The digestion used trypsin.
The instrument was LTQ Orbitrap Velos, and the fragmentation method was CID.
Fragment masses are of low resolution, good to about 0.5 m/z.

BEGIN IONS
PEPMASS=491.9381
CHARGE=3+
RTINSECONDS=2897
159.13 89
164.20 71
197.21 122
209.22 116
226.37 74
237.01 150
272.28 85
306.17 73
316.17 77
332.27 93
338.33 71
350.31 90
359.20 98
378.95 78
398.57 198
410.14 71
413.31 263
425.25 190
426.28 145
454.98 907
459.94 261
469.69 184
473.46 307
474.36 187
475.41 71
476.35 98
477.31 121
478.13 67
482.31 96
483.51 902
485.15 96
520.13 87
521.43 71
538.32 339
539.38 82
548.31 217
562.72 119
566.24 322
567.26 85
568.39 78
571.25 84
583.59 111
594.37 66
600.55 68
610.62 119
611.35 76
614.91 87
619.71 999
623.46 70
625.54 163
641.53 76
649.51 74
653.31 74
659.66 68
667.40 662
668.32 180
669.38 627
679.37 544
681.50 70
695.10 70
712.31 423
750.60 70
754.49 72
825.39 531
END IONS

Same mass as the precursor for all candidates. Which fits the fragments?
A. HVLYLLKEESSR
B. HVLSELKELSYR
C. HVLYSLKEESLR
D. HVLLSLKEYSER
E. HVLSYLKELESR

B: HVLSELKELSYR.

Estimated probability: 0.99
Peaks accounted for: 209.22 -> a2; 237.01 -> b2; 338.33 -> y2; 350.31 -> b3; 398.57 -> y6^2; 425.25 -> y3; 454.98 -> y7^2; 459.94 -> b8-18^2; 538.32 -> y4; 539.38 -> y4+i; 548.31 -> b5-18; 562.72 -> y9^2; 566.24 -> b5; 567.26 -> b5+i; 619.71 -> y10^2; 667.40 -> y5; 668.32 -> y5+i; 679.37 -> b6